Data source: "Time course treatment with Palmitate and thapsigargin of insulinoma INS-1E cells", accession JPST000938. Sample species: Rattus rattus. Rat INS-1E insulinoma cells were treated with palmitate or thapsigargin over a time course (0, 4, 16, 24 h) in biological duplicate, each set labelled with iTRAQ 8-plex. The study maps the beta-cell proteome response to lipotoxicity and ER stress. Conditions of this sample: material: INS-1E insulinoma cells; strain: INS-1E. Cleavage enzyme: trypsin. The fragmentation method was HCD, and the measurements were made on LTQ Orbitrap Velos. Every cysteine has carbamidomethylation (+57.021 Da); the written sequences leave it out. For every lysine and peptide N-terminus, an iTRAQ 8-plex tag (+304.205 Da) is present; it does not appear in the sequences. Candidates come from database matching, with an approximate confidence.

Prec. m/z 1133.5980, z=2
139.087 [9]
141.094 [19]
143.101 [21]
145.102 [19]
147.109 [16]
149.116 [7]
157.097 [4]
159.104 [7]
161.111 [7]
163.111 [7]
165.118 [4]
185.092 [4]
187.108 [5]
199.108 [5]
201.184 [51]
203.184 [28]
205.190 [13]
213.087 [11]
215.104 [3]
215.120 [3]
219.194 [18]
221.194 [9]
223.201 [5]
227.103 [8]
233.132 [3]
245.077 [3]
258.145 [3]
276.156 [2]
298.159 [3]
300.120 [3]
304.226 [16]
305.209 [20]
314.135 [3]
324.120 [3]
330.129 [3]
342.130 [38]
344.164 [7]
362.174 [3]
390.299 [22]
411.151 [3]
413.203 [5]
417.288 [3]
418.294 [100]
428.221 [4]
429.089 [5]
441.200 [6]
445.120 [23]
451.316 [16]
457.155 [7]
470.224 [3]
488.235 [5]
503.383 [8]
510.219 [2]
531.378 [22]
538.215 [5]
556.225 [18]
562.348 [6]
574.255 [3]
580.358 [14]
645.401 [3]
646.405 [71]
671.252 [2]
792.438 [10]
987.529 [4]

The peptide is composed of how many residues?
15 residues.

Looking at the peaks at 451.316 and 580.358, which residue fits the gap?
The gap amounts to 129.042; the matching residue is glutamate (E) at residue mass 129.043.

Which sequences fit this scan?
LLDPEDVDVSSPDEK
Conf.: 99%

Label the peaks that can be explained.
y1 = 451.32; y2 = 580.36; y4 = 792.44; b1 = 418.29; b2 = 531.38; b3 = 646.41; b6 = 987.53; y2-H2O = 562.35; a1 = 390.30; a2 = 503.38; int. SPD = 300.12; int. DPE-H2O = 324.12; int. DVD = 330.13; int. DPE = 342.13; int. PEDV = 441.20; int. DPED = 457.16; int. PEDVD = 556.23; tag ion = 305.21

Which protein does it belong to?
Dystonin (Dst, A0A8I5ZQD4, Rattus norvegicus), residues 405 to 419.